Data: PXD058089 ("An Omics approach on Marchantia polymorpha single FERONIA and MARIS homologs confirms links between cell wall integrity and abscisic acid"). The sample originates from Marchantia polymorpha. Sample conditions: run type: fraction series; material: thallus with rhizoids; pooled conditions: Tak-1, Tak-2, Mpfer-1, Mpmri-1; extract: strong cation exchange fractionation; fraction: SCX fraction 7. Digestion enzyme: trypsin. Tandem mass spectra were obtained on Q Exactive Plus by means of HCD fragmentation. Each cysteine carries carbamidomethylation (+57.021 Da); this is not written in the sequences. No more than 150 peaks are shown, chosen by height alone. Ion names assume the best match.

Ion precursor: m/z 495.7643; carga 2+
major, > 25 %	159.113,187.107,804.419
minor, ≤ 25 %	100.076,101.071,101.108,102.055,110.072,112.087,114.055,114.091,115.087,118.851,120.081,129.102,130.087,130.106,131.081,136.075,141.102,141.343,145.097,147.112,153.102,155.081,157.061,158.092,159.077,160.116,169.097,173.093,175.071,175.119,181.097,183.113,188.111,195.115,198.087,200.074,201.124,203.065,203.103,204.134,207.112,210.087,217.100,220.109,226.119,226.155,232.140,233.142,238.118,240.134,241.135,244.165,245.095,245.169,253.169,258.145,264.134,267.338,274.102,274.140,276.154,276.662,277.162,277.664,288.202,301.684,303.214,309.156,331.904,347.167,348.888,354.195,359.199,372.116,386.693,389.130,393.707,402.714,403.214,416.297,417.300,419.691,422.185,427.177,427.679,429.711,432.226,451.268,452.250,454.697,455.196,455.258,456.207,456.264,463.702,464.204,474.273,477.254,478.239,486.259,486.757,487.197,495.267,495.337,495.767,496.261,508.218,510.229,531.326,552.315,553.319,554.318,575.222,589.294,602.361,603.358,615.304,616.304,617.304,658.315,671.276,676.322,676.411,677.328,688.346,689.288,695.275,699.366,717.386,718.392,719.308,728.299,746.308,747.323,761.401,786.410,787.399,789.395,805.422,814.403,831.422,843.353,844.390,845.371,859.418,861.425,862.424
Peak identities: y1 at 147.112, y2 at 303.214, y3 at 416.297, y4 at 531.326, y5 at 602.361, y5²⁺ at 301.684, y6 at 717.386, y6²⁺ at 359.199, y7 at 804.419, y7²⁺ at 402.714, y8²⁺ at 452.250, b2 at 187.107, b3 at 274.140, y1-H2O at 129.102, y1-NH3 at 130.087, y7-H2O at 786.410, y7-NH3 at 787.399, y7-H2O²⁺ at 393.707, b2-H2O at 169.097, a2 at 159.113, prec-H2O²⁺ at 486.757, prec²⁺ at 495.767, int(SD-CO) at 175.071, int(SD) at 203.065, int(SDA) at 274.102, int(SDAD) at 389.130, imm. K at 101.108, imm. R-NH3 at 112.087, y1-H2O isotope at 130.106, a2 isotope at 160.116, b2 isotope at 188.111, y7²⁺ isotope at 403.214, y3 isotope at 417.300, y6 isotope at 718.392, y7 isotope at 805.422
Matches:
  SVSDADIRK (99%)
Theoretical neutral mass: 989.5142 Da; Precursor mass error: -0.1 ppm; Matched intensity: 60%; Cleavages seen: 8 of 8; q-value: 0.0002